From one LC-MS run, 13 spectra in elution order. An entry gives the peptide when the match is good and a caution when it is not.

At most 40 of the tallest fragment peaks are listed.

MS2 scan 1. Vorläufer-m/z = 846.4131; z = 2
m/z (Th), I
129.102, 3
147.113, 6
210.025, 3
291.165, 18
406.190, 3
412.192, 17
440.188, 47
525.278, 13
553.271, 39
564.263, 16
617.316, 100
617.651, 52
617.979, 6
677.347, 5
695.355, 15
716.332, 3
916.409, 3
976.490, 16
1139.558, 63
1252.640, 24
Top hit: SSQHIYAQ[Deamidated]VISADGSK (98%)
Calculated monoisotopic mass: 1690.8162 Da; Source protein: Large ribosomal subunit protein uL18 (rplR, Q88QL9); Position in protein: 32-47; Observed mass: 1690.812 Da; Order not shown by the fragments: S1-Q3, A7-Q8, S11-A12, G14-S15
Peak identities:
y11 1139.558
b4 440.188
b5 553.271
y12 1252.640
y3 291.165
a4 412.192
y6 564.263
y10 976.490
y13^2+ 695.355
a5 525.278
y1 147.113
y7 677.347
y1-18 129.102
b6 716.332
y4 406.190
b8 916.409

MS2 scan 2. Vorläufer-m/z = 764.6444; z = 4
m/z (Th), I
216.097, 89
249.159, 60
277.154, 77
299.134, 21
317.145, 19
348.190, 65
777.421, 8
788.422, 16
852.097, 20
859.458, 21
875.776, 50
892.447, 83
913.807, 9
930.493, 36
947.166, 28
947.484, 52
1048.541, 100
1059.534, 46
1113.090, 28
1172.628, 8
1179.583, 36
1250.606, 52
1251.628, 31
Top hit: SQTLAAEEPEKLEQLSQLEAAQDELKR at M+1 (90%)
Calculated monoisotopic mass: 3053.5517 Da; Source protein: Chromosome partitioning protein ParA (PP_0693, Q88Q05); Position in protein: 536-562; Observed mass: 3054.548 Da (M+1 peak); Order not shown by the fragments: S1-Q2, A6-E8, P9-Q17, Q22-R27
Peak identities:
b2 216.097
y23^3+ 875.776
y9 1059.534
y8 930.493
y25^3+ 947.166
y19^2+ 1113.090
y7 859.458
b3-18 299.134
y22^3+ 852.097
b3 317.145
y6 788.422
y10 1172.628

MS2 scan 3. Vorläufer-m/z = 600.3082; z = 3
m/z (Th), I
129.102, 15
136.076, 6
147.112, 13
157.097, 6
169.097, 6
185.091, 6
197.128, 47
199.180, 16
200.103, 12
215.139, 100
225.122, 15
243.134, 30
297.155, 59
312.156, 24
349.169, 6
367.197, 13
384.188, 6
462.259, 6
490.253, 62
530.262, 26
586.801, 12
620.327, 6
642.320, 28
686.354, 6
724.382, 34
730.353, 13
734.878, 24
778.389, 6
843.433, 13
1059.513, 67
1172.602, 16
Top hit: ELSPAQISELMHLSDK at M+1 (99%)
Calculated monoisotopic mass: 1796.8978 Da; Source protein: UPF0246 protein PP_1289 (PP_1289, Q88NC3); Position in protein: 40-55; Observed mass: 1797.903 Da (M+1 peak); Order not shown by the fragments: E1-L2, A5-Q6, S8-E9, M11-H12, S14-D15
Peak identities:
a2 215.139
y9 1059.513
y13^3+ 490.253
internal-PAQ 297.155
b2 243.134
y11-17^2+ 642.320
y9^2+ 530.262
y13^2+ 734.878
b3-18 312.156
y10 1172.602
b2-18 225.122
y1-18 129.102
y6 730.353
y1 147.112
y7 843.433
internal-AQ 200.103
y10^2+ 586.801
internal-PA 169.097
y3 349.169
internal-SP-28 157.097
y4 462.259
y12^2+ 686.354
y14^2+ 778.389
internal-SPAQ 384.188
internal-SP 185.091

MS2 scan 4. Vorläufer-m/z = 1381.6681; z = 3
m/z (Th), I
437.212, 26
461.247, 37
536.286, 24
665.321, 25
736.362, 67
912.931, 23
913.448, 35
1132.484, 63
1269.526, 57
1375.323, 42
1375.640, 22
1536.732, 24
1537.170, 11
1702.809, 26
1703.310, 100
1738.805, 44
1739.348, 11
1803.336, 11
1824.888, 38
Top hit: HDLAVEAPHVLYVDESGSPEGLPVVFIHGGPGAGC[Carbamidomethyl]DAQSR at M+3 (60%)
Observed mass: 4141.982 Da (M+3 peak)
Peak identities:
y33^2+ M+1 1703.310
b7 736.362
y12 1132.484
y13 1269.526
y18 1824.888
y4 461.247
y33^2+ 1702.809
b4 437.212
b6 665.321
b5 536.286
y18^2+ 912.931

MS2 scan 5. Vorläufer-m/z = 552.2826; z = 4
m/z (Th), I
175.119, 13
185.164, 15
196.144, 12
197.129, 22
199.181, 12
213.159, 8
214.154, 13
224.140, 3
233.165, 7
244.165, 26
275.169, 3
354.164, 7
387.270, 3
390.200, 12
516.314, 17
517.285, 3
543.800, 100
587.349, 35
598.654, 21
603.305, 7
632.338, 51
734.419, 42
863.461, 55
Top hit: IDTRTMEAQRSQAEAEVLR at M+2 (50%); else C[Carbamidomethyl]AGLPGAVVRAC[Carbamidomethyl]EEAFEVLR at M+2 (5%)
More than one peptide fits the precursor and some of the fragments.
Observed mass: 2205.101 Da (M+2 peak)
Peak identities under the best match:
y5 587.349
y4 516.314
y1 175.119
y3 387.270

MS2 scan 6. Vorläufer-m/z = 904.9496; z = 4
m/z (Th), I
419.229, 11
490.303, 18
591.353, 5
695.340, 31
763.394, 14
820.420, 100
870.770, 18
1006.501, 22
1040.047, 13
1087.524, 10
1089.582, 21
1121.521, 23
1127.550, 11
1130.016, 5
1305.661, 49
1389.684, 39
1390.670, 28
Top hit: IDKPGADLDRIRNELSVEGVTSEDWGGDTPFVK at M+1 (90%)
Calculated monoisotopic mass: 3614.7853 Da; Source protein: Translation initiation factor IF-2 (infB, Q88DV7); Position in protein: 457-489; Observed mass: 3615.769 Da (M+1 peak); Order not shown by the fragments: I1-G19, T21-E23, G27-D28, P30-K33
Peak identities:
y8 820.420
b24^2+ 1305.661
b25-18^2+ 1389.684
y10 1121.521
y9 1006.501
b20^2+ 1089.582
y4 490.303
b24^3+ 870.770
y7 763.394
b19^2+ 1040.047
y5 591.353

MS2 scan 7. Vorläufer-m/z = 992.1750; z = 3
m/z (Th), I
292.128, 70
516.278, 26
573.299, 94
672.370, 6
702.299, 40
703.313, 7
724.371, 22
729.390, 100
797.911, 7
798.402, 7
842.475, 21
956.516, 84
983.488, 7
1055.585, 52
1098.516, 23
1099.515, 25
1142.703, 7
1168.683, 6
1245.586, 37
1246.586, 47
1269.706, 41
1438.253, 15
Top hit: YQMPAYHLIAADGDGVTLVNIGVGPSNAK at M+3 (85%)
Calculated monoisotopic mass: 2970.4909 Da; Source protein: AMP nucleosidase (amn, Q88DP5); Position in protein: 261-289; Observed mass: 2973.503 Da (M+3 peak); Order not shown by the fragments: Y1-Q2, M3-V16, T17-L18, P25-K29
Peak identities:
y8 729.390
y6 573.299
y10 956.516
b2 292.128
y11 1055.585
y13 1269.706
y5 516.278
y9 842.475
y7 672.370

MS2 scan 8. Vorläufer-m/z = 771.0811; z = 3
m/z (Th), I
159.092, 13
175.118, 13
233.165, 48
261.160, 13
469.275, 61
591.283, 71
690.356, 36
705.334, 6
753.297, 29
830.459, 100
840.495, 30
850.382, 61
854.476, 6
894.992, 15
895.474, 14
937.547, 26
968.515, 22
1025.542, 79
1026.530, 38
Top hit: FLNFEPVIRNDYSIVISQR at M+1 (45%); else FINFEPVIRNDYSIVISQR at M+1 (45%)
The sequence fits with Ile and with Leu.
Observed mass: 2310.221 Da (M+1 peak)
Peak identities under the best match:
y14^2+ 830.459
y17^2+ 1025.542
a2 233.165
y16^2+ 968.515
y15^2+ 894.992
b15-18^2+ 895.474
b2 261.160
y1 175.118

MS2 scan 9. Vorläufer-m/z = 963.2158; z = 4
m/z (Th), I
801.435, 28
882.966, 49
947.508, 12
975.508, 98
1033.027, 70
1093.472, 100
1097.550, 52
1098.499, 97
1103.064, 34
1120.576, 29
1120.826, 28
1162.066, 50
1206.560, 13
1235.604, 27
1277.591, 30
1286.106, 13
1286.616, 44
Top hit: KSDDSLFDANIATFEEDGGAYNQADAAGFIKLNALR at M+2 (90%)
Calculated monoisotopic mass: 3846.8337 Da; Source protein: Argininosuccinate synthase (argG, P59604); Position in protein: 358-393; Observed mass: 3848.834 Da (M+2 peak); Order not shown by the fragments: K1-N10, G18-A20, N22-R36
Peak identities:
b10 1093.472
y19^2+ 975.508
y20^2+ 1033.027
y21^2+ 1097.550
y22^2+ 1162.066
y16^2+ 882.966
y24^2+ M+1 1286.616
b12 1277.591
y15^2+ 801.435
y23^2+ 1235.604
b11 1206.560
y24^2+ 1286.106

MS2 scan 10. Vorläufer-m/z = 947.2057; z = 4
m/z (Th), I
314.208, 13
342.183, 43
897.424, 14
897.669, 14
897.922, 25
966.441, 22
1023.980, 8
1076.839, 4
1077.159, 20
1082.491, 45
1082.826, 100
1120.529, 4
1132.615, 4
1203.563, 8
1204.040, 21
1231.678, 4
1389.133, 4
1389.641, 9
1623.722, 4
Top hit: VVPMLPEELSNGLC[Carbamidomethyl]SLNPHVDRLAMVC[Carbamidomethyl]EMTMNK at M+1 (30%); else VVPMLPEELSNGLC[Carbamidomethyl]SLN[Deamidated]PHVDRLAMVC[Carbamidomethyl]EMTMNK (20%)
The extra dalton could be deamidation or an isotope peak.
Observed mass: 3784.794 Da (M+1 peak)
Peak identities under the best match:
y28^3+ M+1 1082.826
y28^3+ 1082.491
internal-PML 342.183
y16^2+ 966.441
y23^3+ 897.424
y24^2+ M+1 1389.641
y20^2+ 1203.563
y24^2+ 1389.133

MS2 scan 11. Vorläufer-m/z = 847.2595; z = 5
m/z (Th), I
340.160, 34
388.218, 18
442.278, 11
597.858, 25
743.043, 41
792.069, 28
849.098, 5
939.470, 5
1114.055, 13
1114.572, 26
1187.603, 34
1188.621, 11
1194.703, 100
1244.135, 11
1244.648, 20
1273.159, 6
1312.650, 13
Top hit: ISNHTDFDPLRLHPQVDLQFIGPGQPIPAADLIILPGSK at M+2 (55%)
Observed mass: 4231.261 Da (M+2 peak)
Peak identities:
y12 1194.703
b19^3+ 743.043
internal-GPGQ 340.160
b20^2+ 1187.603
b20^3+ 792.069
y12^2+ 597.858
y4 388.218
b23-17^2+ 1312.650
b19^2+ 1114.055
b21^2+ 1244.135

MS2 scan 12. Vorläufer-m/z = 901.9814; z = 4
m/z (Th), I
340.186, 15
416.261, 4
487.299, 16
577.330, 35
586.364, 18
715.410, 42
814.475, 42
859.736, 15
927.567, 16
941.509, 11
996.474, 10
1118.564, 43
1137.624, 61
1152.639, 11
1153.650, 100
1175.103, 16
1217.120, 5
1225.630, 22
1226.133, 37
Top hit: LLGAAHVDYLVPNRFEYGYGLTPEIVEVALQR at M+2 (90%)
Calculated monoisotopic mass: 3601.8933 Da; Source protein: Single-stranded-DNA-specific exonuclease RecJ (recJ, Q88MU1); Position in protein: 93-124; Observed mass: 3603.896 Da (M+2 peak); Order not shown by the fragments: L1-V11, P12-G20, P23-E24, L30-R32
Peak identities:
y10 1153.650
b20^2+ 1118.564
y7 814.475
y6 715.410
y21^2+ 1226.133
y10^2+ 577.330
b22^2+ 1225.630
y5 586.364
b21^2+ 1175.103
y4 487.299
y8 927.567
internal-PEI 340.186
b11 1152.639
b22-17^2+ 1217.120
y3 416.261

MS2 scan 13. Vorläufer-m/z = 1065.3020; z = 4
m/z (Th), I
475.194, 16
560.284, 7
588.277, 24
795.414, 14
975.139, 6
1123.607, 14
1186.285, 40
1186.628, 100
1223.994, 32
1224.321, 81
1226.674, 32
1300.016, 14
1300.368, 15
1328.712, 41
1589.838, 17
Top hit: IC[Carbamidomethyl]SGGILGMGESLDDRAGLLIQLAN[Deamidated]LPEHPESVPINMLVK (35%); else IC[Carbamidomethyl]SGGILGMGESLDDRAGLLIQLANLPEHPESVPINMLVK at M+1 (15%); else IC[Carbamidomethyl]SGGILGMGESLDDRAGLLIQ[Deamidated]LANLPEHPESVPINMLVK (10%)
The extra dalton could be deamidation or an isotope peak.
Observed mass: 4257.179 Da
Peak identities under the best match:
y33^3+ 1186.628
y34^3+ 1224.321
y11 1226.674
b6 588.277
y14 1589.838
b5 475.194
y14^2+ 795.414
y37^3+ 1300.016
a6 560.284

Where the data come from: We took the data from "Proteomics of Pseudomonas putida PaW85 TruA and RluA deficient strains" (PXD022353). The origin of the sample is Pseudomonas putida KT2440. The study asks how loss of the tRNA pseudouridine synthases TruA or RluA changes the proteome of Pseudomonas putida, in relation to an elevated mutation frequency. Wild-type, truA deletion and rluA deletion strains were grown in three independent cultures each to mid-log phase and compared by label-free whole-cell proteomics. Sample details: strain: PaW85 (KT2440 isogenic); material: whole cells; genotype: rluA deletion; medium: M9 glucose + casamino acids; time: mid-log phase. Protein cleavage by trypsin. Acquisition instrument: LTQ Orbitrap XL.